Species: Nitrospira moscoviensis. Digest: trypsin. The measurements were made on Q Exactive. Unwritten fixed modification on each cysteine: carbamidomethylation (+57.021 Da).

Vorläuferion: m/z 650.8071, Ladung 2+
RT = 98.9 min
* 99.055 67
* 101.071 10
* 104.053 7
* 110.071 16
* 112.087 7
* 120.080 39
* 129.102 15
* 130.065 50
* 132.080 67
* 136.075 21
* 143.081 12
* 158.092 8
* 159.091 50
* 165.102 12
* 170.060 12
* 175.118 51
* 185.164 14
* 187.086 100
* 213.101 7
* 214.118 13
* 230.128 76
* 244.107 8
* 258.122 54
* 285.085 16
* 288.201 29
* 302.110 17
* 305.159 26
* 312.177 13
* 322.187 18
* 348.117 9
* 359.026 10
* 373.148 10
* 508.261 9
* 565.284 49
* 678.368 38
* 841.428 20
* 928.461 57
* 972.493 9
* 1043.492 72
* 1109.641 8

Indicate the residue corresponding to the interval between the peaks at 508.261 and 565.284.
The residue mass of glycine (G) is 57.021, which matches the gap of 57.023.

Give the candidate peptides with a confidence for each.
#1 AWDSYLGWFR (99%)

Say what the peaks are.
  112.087 immonium R-NH3
  120.080 immonium F
  136.075 immonium Y
  158.092 y1-NH3
  159.091 immonium W
  175.118 y1
  230.128 a2
  244.107 int(GW)
  258.122 b2
  302.110 int(WD)
  305.159 y2-NH3
  322.187 y2
  373.148 b3
  508.261 y3
  565.284 y4
  678.368 y5
  841.428 y6
  928.461 y7
  1043.492 y8

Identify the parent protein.
Alginate export domain-containing protein (NITMOv2_4425, A0A0K2GIM6), residues 253 to 262.

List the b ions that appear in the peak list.
b2 and b3.

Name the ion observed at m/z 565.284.
m/z 565.284 is identified as y4, representing the last 4 residues (GWFR), charge 1+.

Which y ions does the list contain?
y1, y2, y3, y4, y5, y6, y7 and y8.